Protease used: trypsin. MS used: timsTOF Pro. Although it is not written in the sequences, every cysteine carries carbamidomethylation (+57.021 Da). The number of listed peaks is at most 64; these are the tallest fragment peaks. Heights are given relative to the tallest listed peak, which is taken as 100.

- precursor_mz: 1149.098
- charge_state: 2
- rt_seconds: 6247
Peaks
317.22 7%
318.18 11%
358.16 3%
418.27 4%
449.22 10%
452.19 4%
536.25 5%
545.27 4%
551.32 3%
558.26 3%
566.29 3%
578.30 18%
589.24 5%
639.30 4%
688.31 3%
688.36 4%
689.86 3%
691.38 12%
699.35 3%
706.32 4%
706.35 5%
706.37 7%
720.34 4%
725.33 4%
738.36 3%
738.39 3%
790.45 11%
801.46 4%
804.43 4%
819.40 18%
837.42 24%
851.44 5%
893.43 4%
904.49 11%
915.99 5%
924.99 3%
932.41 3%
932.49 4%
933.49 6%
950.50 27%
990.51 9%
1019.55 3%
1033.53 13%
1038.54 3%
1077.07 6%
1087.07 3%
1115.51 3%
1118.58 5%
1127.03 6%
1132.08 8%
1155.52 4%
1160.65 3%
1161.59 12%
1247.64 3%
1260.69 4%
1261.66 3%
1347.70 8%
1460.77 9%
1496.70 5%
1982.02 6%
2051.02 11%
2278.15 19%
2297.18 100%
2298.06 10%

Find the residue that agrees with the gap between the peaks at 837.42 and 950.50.
The observed gap, 113.08, agrees with the residue mass of leucine or isoleucine (L/I), 113.08.

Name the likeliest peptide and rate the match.
1) VFAMSSTLISVQENVLCTAVK [very high]

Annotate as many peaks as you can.
317.22 [y3] | 418.27 [y4] | 578.30 [y5] | 691.38 [y6] | 790.45 [y7] | 904.49 [y8] | 1033.53 [y9] | 1161.59 [y10] | 1347.70 [y12] | 1460.77 [y13] | 924.99 [y17^2] | 990.51 [y18^2] | 2051.02 [y19] | 318.18 [b3] | 449.22 [b4] | 536.25 [b5] | 837.42 [b8] | 950.50 [b9] | 915.99 [y17-18^2] | 706.32 [b7-18] | 819.40 [b8-18] | 932.49 [b9-18] | 1118.58 [b11-18] | 1247.64 [b12-17] | 2297.18 [precursor]